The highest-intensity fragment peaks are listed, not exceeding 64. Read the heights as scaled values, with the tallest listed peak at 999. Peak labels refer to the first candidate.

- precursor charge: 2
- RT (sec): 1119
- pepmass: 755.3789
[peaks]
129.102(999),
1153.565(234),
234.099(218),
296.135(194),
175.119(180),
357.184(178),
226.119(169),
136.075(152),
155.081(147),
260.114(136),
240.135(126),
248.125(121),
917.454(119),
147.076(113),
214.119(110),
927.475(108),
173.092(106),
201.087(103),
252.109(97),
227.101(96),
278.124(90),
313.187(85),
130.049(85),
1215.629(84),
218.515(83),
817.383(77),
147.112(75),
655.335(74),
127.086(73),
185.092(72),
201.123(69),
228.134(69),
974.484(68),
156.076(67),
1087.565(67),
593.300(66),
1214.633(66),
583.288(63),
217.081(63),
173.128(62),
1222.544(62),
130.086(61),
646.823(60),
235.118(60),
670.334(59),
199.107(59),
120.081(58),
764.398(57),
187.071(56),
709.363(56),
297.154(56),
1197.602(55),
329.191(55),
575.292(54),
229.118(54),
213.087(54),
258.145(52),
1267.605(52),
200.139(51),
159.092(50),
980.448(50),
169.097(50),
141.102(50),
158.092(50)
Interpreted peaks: y1 175.12, y6 764.40, y7 927.48, y9 1153.57, y10++ 655.34, b2 201.09, b3 357.18, b5 583.29, b7 817.38, b8 980.45, b10 1222.54, y1-NH3 158.09, y10-NH3++ 646.82, a2 173.09, a3 329.19, imm(Y) 136.08
Best hit: AERPEYAYQNIR, 99%
PTMs: none; Molecular formula: C66H100N20O21; Calculated mass: 1508.7372 Da; Share of listed intensity explained: 25%; Backbone bonds with an ion: 8 of 11; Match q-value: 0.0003; Measured neutral mass: 1508.743 Da

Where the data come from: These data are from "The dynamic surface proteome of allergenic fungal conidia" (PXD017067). Sample details: organism: Alternaria alternata; material: resting conidia. Protease for the digest: trypsin. Acquisition was done on Q Exactive.